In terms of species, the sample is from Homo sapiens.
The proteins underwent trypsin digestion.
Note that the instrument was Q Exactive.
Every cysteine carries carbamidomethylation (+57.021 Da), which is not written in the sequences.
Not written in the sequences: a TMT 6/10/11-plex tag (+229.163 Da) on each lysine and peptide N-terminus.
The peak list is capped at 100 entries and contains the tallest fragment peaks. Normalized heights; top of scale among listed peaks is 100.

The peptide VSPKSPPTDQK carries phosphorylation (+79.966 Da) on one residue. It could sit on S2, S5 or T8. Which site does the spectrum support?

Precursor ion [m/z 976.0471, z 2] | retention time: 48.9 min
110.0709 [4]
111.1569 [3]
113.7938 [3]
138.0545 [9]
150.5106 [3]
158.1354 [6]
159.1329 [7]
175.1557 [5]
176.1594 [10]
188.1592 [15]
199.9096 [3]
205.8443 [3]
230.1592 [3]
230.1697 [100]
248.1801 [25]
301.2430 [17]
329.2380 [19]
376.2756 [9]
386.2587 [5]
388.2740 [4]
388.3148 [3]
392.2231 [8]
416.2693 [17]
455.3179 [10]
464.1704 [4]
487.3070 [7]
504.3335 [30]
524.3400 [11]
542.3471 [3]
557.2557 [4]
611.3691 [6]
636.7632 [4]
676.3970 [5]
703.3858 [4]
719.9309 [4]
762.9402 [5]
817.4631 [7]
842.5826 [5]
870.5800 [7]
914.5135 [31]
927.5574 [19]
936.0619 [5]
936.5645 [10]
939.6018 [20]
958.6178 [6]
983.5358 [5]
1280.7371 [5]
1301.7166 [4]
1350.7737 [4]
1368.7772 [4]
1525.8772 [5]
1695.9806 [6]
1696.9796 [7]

Position of the modification: S5. Written out: VSPKS[Phospho]PPTDQK. The site that agrees with b2 at 416.2693 and b4 at 870.5800 is S5 and not S2. y5 at 817.4631 and y6 at 914.5135: consistent with S5, not with T8.

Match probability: 99%
Ions assigned:
230.1697: intact tag
301.2430: a1
329.2380: b1
376.2756: y1
388.2740: a2
416.2693: b2
487.3070: y2-NH3
504.3335: y2
524.3400: int SPK-H2O
542.3471: int SPK
703.3858: y4-NH3
762.9402: y10-H3PO4(2+)
817.4631: y5
842.5826: a4
870.5800: b4
914.5135: y6
939.6018: b5-H3PO4
983.5358: y7-H3PO4